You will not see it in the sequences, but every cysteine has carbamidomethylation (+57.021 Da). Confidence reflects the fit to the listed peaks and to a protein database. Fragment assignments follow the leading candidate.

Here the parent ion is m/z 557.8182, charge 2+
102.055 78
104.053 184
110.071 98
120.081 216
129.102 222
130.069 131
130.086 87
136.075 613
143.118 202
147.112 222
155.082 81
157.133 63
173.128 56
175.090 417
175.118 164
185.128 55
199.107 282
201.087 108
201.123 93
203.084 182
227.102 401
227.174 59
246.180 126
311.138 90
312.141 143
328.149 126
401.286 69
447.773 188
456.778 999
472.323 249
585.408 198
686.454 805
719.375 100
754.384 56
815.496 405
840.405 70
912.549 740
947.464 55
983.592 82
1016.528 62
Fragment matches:
  175.118 y1 +R
  401.286 y3 +LI
  472.323 y4 +A
  585.408 y5 +L
  686.454 y6 +T
  815.496 y7 +E
  912.549 y8 +P
  456.778 y8(2+)
  983.592 y9 +A
  203.084 b2 +MA
  447.773 y8-H2O(2+)
  175.090 a2
  157.133 int. LA-CO
  185.128 int. LA
  199.107 int. PE-CO
  227.102 int. PE
  227.174 int. LI
  328.149 int. PET
  102.055 imm. E
  104.053 imm. M
ID: MAPETLALIR
Estimated probability: 0.99
PTMs: none | Elemental formula: C49H87N13O14S | Matched intensity: 67% | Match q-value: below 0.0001 | Stretches of unproven order: none

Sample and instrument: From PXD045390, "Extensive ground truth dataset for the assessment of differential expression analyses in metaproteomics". The protein sample was treated with trypsin for digestion. Measured on Orbitrap Exploris 480 (HCD).